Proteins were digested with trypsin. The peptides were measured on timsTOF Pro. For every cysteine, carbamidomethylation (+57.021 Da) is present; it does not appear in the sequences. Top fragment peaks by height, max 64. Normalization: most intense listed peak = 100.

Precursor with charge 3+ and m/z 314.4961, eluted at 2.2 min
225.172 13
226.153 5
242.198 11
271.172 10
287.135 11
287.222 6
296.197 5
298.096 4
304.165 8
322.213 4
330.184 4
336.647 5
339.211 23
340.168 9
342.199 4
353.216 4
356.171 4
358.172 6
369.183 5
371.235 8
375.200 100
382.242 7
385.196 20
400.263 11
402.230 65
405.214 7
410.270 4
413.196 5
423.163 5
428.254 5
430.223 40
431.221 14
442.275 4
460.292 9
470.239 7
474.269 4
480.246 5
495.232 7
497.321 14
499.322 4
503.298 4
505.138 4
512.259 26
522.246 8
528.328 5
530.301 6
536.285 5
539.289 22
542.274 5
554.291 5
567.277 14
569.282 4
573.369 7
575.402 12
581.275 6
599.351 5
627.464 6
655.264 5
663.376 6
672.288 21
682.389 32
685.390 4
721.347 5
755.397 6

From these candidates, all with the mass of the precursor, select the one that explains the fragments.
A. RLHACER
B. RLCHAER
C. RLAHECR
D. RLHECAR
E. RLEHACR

Pick B, RLCHAER. b and y ions that find a matching peak: 3 for A, 7 for B, 3 for C, 3 for D and 4 for E.

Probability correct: 99%
Matched peaks: 242.198 a2; 287.135 y2-NH3; 298.096 internal-CH; 304.165 y2; 336.647 y5 2+; 358.172 y3-NH3; 375.200 y3; 402.230 a3; 413.196 b3-NH3; 430.223 b3; 495.232 y4-NH3; 512.259 y4; 539.289 a4; 567.277 b4; 655.264 y5-NH3; 672.288 y5